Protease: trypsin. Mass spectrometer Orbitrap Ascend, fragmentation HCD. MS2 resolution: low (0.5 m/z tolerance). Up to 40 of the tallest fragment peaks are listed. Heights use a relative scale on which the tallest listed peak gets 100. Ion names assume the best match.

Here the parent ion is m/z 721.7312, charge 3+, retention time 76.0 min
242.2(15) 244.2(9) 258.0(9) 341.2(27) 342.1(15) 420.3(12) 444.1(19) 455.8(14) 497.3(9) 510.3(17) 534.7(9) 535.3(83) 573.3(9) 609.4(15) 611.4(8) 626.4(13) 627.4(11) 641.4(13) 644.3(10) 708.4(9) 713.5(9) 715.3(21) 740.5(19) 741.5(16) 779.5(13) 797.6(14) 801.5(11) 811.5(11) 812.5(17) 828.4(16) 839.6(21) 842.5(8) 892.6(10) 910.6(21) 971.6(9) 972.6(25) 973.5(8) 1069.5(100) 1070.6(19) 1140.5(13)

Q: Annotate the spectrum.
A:
* 242.2 = y2 +SK(+8.01)
* 497.3 = y5 +AAI
* 626.4 = y6 +E
* 741.5 = y7 +D
* 812.5 = y8 +A
* 972.6 = y9 +C(+57.02)
* 1069.5 = y10 +P
* 535.3 = y10²⁺
* 1140.5 = y11 +A
* 641.4 = b6
* 740.5 = b7 +V
* 839.6 = b8 +V
* 910.6 = b9 +A
* 609.4 = y6-NH3
* 510.3 = b5-H2O
* 892.6 = b9-H2O
* 973.5 = y9+i
* 1070.6 = y10+i

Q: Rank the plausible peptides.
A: LSVLDLVVALAPC(+57.02)ADEAAISK(+8.01)
Estimated confidence: 0.99
Other contenders: none in contention

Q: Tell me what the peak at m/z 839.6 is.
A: Peak m/z 839.6 -> b8: the first 8 residues (LSVLDLVV), charge 1+.